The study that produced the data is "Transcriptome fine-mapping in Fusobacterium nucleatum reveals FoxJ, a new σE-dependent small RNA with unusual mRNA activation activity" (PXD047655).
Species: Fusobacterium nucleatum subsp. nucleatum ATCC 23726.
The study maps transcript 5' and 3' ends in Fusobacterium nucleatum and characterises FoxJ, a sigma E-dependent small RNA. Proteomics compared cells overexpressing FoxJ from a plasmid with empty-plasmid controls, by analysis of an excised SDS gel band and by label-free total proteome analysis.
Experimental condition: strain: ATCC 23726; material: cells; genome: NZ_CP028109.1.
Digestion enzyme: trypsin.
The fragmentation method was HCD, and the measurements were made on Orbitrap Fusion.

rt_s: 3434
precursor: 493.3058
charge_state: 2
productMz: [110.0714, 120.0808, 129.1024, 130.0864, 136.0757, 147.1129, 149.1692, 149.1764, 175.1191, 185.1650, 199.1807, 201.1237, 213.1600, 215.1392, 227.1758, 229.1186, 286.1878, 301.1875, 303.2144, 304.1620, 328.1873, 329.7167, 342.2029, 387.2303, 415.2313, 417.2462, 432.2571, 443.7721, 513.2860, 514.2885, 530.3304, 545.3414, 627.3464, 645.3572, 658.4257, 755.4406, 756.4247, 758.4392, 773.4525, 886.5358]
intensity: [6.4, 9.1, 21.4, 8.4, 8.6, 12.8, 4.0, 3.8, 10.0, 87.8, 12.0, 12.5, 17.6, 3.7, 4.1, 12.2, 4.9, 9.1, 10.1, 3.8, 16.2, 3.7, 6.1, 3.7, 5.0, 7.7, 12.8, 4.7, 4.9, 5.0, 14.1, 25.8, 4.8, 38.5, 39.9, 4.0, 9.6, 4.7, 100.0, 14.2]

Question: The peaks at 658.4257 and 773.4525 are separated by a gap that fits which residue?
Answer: For a gap of 115.0268, the match is aspartate (D), with residue mass 115.0269.

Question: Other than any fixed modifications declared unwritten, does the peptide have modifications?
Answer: Modifications to report: none.

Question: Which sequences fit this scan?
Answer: VIDLIERK [0.99]

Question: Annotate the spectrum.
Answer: y1-H2O (129.1024), y1-NH3 (130.0864), y1 (147.1129), a2 (185.1650), int. LI-CO (199.1807), int. ID-CO (201.1237), b2 (213.1600), int. LI (227.1758), int. ID (229.1186), y2-NH3 (286.1878), y2 (303.2144), b3 (328.1873), y5^2 (329.7167), int. IDL (342.2029), y6^2 (387.2303), y3-NH3 (415.2313), y3 (432.2571), y7^2 (443.7721), y4 (545.3414), y5 (658.4257), y6-H2O (755.4406), y6-NH3 (756.4247), y6 (773.4525), y7 (886.5358)

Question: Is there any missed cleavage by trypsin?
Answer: The peptide has 1, after R7.